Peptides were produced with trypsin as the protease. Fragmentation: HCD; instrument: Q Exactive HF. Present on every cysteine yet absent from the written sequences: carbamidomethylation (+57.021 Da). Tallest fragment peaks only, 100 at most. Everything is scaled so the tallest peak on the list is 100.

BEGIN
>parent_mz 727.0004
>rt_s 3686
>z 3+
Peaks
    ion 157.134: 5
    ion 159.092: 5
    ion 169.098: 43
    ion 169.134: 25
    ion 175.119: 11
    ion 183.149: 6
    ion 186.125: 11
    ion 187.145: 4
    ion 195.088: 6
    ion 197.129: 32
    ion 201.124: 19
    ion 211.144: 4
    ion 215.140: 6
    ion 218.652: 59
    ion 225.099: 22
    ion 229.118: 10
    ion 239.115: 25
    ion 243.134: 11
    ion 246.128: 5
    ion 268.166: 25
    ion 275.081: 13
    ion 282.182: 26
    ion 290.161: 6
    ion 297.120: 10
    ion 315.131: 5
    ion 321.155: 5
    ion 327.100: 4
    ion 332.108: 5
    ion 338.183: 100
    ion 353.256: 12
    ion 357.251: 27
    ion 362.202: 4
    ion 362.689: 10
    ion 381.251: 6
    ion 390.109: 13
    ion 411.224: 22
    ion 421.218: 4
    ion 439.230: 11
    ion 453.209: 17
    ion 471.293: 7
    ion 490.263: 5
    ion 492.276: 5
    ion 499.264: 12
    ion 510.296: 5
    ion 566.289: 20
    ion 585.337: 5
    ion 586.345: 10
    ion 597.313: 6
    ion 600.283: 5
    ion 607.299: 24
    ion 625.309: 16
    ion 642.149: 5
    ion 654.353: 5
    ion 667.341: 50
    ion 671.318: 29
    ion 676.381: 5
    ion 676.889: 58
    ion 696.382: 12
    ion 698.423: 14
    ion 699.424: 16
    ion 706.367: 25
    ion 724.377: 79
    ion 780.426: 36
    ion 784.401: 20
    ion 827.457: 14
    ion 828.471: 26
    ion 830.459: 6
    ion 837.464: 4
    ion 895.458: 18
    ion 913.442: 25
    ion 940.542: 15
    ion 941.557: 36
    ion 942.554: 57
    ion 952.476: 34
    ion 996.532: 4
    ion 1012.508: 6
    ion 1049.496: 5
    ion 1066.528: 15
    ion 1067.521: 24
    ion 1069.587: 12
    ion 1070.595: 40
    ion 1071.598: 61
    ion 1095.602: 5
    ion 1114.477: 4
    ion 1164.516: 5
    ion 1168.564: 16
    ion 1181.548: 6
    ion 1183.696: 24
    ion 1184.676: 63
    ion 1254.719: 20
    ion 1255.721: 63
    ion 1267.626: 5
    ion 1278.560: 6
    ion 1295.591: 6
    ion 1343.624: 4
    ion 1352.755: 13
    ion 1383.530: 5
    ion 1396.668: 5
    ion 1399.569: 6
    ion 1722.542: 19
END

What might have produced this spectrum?
  HTLSWVCNDNGDITLDYR 99%

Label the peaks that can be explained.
[(159.09, "immonium W"), (175.12, "y1"), (239.12, "b2"), (321.16, "y2-NH3"), (338.18, "y2"), (362.69, "b6^2+"), (390.11, "internal-CND"), (421.22, "b4-H2O"), (439.23, "b4"), (453.21, "y3"), (566.29, "y4"), (597.31, "a5"), (607.30, "b5-H2O"), (625.31, "b5"), (667.34, "y5"), (696.38, "a6"), (706.37, "b6-H2O"), (724.38, "b6"), (780.43, "y6"), (895.46, "y7"), (952.48, "y8"), (1049.50, "y9-NH3"), (1066.53, "y9"), (1164.52, "y10-NH3"), (1181.55, "y10"), (1278.56, "y11-NH3"), (1295.59, "y11"), (1399.57, "b12")]
Probably co-isolated: VPALELELNNPIK/2 at m/z 725.42, with b2 197.13, b3 268.17, y3 357.25, b4 381.25, y4 471.29, b5 510.30, y5 585.34, y6 698.42, y7 827.46, y8 940.54, y9 1069.59